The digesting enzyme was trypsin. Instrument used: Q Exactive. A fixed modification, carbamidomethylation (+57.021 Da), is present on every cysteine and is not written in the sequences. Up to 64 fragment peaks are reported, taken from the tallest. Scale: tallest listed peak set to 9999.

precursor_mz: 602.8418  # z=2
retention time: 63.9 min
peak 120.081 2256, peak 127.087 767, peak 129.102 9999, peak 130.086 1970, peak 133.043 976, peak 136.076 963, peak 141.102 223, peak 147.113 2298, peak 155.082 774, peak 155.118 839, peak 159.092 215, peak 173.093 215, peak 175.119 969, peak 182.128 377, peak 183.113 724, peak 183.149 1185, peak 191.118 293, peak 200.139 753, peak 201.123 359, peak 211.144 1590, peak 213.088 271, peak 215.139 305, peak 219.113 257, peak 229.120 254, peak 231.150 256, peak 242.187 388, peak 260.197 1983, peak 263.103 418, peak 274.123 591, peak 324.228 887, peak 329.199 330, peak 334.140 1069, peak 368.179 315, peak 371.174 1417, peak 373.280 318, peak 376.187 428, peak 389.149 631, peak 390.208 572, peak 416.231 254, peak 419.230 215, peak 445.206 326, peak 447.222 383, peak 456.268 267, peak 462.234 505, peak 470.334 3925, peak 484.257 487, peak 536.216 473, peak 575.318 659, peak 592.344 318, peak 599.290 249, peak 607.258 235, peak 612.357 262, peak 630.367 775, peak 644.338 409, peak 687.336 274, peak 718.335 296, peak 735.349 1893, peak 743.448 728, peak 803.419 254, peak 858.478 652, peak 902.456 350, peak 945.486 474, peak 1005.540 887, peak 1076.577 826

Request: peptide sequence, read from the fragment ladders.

For precursor m/z 602.8418 and charge 2+: neutral mass 1203.669 Da.

y series, C-terminal end first, starting from the mass of water plus a proton (19.018):
y1 147.113: +128.095 = K
y2 260.197: +113.084 = L/I
y3 373.280: +113.083 = L/I
y4 470.334: +97.054 = P
y5 630.367: +160.033 = C(+57.02)
y6 743.448: +113.081 = L/I
y7 858.478: +115.030 = D
y8 1005.540: +147.062 = F
y9 1076.577: +71.037 = A
MH+ exceeds the last y ion by 128.10, corresponding to K

Series: b; read from: N-terminus; start: a proton (1.007):
b2 200.139: +199.132 = possibly A + K
b4 462.234: +262.095 = possibly D + F, or M + M
b5 575.318: +113.084 = L/I
b6 735.349: +160.031 = C(+57.02)
b8 945.486: +210.137 = possibly L/I + P
From the last b ion to the whole peptide (MH+, less water): 241.18 = possibly K + L/I

Peptide: KAFDLCPLLK | calculated mass: 1203.669 Da. The mass differences alone cannot distinguish L from I.

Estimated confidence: firm
Assigned peaks:
ion	m/z
y1-18	129.102
y4	470.334
y1	147.113
imm F	120.081
y2	260.197
y1-17	130.086
b6	735.349
internal PL	211.144
internal LCP	371.174
internal PL-28	183.149
internal AFD	334.140
imm C(cam)	133.043
internal PLL	324.228
y8	1005.540
y9	1076.577
y5	630.367
b2	200.139
y6	743.448
b2-17	183.113
b5	575.318
y7	858.478
internal DLC	389.149
internal LC	274.123
b4	462.234
internal LCPL	484.257
b8	945.486
internal FDLC	536.216
internal FDL	376.187
internal FD	263.103
y2-18	242.187
internal AFDL	447.222
b2-18	182.128
internal DL-28	201.123
b3-18	329.199
b4-17	445.206
y3	373.280
b6^2+	368.179
internal AF-28	191.118
internal AF	219.113
internal DL	229.120